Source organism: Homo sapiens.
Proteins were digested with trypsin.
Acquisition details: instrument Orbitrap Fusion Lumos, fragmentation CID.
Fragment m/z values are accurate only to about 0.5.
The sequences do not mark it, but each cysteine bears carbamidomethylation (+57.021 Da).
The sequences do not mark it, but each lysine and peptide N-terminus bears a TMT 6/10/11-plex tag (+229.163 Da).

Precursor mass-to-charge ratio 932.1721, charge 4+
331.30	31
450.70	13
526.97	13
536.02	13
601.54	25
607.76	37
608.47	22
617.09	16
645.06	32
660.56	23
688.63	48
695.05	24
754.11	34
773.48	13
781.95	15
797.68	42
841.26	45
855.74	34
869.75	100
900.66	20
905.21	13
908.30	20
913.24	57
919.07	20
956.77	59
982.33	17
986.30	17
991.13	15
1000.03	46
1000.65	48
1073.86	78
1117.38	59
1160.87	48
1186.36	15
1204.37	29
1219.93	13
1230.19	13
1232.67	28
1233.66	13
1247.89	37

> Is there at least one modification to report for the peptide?
No modification to report.

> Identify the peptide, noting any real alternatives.
TPPSSNSCTASSSSFSSSGSSMSSSQNQHGSSK
Probability: 0.99

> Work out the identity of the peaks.
y4: 607.76
y9²⁺: 601.54
y10²⁺: 645.06
y11²⁺: 688.63
y12²⁺: 754.11
y13²⁺: 797.68
y14²⁺: 841.26
y15²⁺: 869.75
y16²⁺: 913.24
y17²⁺: 956.77
y18²⁺: 1000.03
y19²⁺: 1073.86
y20²⁺: 1117.38
y21²⁺: 1160.87
y22²⁺: 1204.37
y23²⁺: 1247.89
b1: 331.30
b7: 900.66
b10: 1232.67
b10²⁺: 617.09
b11²⁺: 660.56
b16²⁺: 908.30
b23²⁺: 1219.93
y18-H2O²⁺: 991.13
b10 M+1: 1233.66

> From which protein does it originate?
Mediator of RNA polymerase II transcription subunit 1 (MED1, Q15648), residues 1259 to 1291.